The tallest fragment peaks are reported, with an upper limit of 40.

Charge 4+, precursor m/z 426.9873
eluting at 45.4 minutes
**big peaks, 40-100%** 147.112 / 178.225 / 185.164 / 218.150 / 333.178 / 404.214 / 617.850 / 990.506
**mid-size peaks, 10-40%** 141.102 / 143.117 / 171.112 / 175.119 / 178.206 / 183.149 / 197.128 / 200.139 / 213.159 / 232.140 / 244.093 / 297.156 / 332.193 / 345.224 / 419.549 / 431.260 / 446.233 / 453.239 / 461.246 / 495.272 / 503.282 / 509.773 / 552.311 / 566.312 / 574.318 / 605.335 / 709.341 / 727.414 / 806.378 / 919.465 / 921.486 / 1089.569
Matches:
1) IVK[GG]EAHEPLAVADAK	0.99
Modified residues: a diglycine remnant of ubiquitin on K3; Formula: C75H125N21O24; Bond coverage: 9 of 14; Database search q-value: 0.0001; Source protein: Nucleolar protein 58 (NOP58, Q9Y2X3); Position in protein: 79-93; Protein's organism: Homo sapiens
Fragment matches:
143.117,int AV-CO
147.112,y1
171.112,int AV
185.164,a2
200.139,y2-H2O
213.159,b2
218.150,y2
333.178,y3
404.214,y4
461.246,b7++
503.282,y5
509.773,b8++
566.312,b9++
574.318,y6
921.486,b7

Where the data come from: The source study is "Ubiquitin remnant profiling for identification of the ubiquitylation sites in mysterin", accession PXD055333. Sampled organism(s): Homo sapiens. Conditions of this sample: strain: HEK293T; material: cells; genotype: mysterin RING finger mutant (H4014N) overexpression; extract: K-ε-GG ubiquitin remnant peptide enrichment. Proteolysis: trypsin. Precursors were fragmented using HCD; instrument: Orbitrap Fusion Lumos.